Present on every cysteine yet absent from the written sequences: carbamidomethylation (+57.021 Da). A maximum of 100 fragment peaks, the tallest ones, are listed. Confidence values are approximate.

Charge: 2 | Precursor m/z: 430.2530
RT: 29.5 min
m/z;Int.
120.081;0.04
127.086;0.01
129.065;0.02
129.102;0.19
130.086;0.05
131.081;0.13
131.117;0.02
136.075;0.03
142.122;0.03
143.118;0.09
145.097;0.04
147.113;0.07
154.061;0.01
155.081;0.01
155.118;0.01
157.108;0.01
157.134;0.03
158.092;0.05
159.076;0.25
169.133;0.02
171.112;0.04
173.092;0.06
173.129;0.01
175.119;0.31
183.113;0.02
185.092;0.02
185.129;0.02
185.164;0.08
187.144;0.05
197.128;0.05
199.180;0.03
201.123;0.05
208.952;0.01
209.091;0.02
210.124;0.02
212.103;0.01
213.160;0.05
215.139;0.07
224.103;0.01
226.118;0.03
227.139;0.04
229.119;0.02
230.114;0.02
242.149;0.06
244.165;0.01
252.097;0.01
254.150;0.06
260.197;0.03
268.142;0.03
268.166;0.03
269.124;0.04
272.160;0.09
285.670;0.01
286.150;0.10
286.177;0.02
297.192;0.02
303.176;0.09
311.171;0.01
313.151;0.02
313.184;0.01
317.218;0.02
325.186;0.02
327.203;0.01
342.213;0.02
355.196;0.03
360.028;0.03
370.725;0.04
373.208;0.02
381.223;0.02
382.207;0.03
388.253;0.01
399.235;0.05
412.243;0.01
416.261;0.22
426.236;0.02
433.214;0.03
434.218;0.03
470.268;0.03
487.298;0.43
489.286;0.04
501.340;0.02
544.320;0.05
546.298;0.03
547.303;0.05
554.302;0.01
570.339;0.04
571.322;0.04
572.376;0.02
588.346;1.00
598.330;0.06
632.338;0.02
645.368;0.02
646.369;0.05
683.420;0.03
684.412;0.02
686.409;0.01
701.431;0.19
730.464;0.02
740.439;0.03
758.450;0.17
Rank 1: TGLTALQR (confidence 0.99)
Chemical formula: C36H66N12O12; Calculated mass: 858.4923 Da; Mass error: -1.0 ppm
Fragment matches: y_5 at 588.346; y_4 at 487.298; y_1 at 175.119; b_2 at 159.076; y_3 at 416.261; y_6 at 701.431; y_7 at 758.450; a_2 at 131.081; y_2-NH3 at 286.150; b_3 at 272.160; y_2 at 303.176; internal-GL-CO at 143.118; internal-LT at 215.139; internal-TA at 173.092; b_3-H2O at 254.150; internal-LQ at 242.149; y_1-NH3 at 158.092; internal-LT-CO at 187.144; y_3-NH3 at 399.235; internal-LT-H2O at 197.128; internal-TA-CO at 145.097; y_7-H2O^2+ at 370.725; internal-GL at 171.112; y_5-NH3 at 571.322; y_5-H2O at 570.339; b_4-H2O at 355.196; y_4-NH3 at 470.268; y_6-H2O at 683.420; internal-AL-CO at 157.134; internal-LTA-H2O at 268.166; y_7-H2O at 740.439; y_6-H2O^2+ at 342.213; internal-LTA at 286.177; internal-AL at 185.129; b_4 at 373.208; b_5-H2O at 426.236; internal-TA-H2O at 155.081; y_1-H2O at 157.108; y_5-H2O^2+ at 285.670; internal-ALQ at 313.184; a_3 at 244.165

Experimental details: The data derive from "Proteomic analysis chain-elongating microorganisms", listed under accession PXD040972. Conditions of this sample: organism: Clostridium kluyveri-dominated enrichment culture; material: cell pellet; medium: mineral medium. Proteins were digested with trypsin. Which instrument and fragmentation? Q Exactive and HCD.